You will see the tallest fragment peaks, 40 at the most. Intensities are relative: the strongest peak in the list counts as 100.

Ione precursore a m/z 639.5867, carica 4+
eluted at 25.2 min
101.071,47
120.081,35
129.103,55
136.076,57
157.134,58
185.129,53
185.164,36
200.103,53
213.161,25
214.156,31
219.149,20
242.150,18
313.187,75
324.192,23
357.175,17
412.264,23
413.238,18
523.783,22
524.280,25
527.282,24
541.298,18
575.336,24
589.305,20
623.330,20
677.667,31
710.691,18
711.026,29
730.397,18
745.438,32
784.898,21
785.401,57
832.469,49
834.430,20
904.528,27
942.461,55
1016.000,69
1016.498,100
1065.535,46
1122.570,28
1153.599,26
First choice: IAQIVFSEVKDGN[+0.9840]GTYSGIYHKK, high, 90%
Modified residues: deamidation on N13
Formula: C116H179N29O36
Protein: dUTP diphosphatase (dut, Q6LYB6)
Organism: Methanococcus maripaludis
Measured neutral mass: 2554.318 Da
Fragment annotation: immonium Q 101.071 | immonium F 120.081 | y1-18 129.103 | immonium Y 136.076 | a2 157.134 | b2 185.129 | int(IV-28) 185.164 | int(AQ) 200.103 | int(IV) 213.161 | int(QI-28) 214.156 | int(QI) 242.150 | b3 313.187 | y3 412.264 | y4 575.336 | y18^3 677.667 | y19^3 710.691 | y19^3 isotope 711.026 | y6 745.438 | y14^2 784.898 | y7 832.469 | y15^2 834.430 | y17^2 942.461 | y18^2 1016.000 | y18^2 isotope 1016.498 | y19^2 1065.535 | y10 1153.599

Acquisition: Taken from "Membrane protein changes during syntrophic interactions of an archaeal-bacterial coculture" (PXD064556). Organisms in this study: Nitratidesulfovibrio vulgaris str. Hildenborough and Methanococcus maripaludis S2. Sample conditions: treatment: monoculture; material: whole cells; medium: CCMA medium, anaerobic, 37 °C; time: stationary phase. Peptides were generated by digestion with trypsin. Mass spectrometer Orbitrap Exploris 480, fragmentation HCD.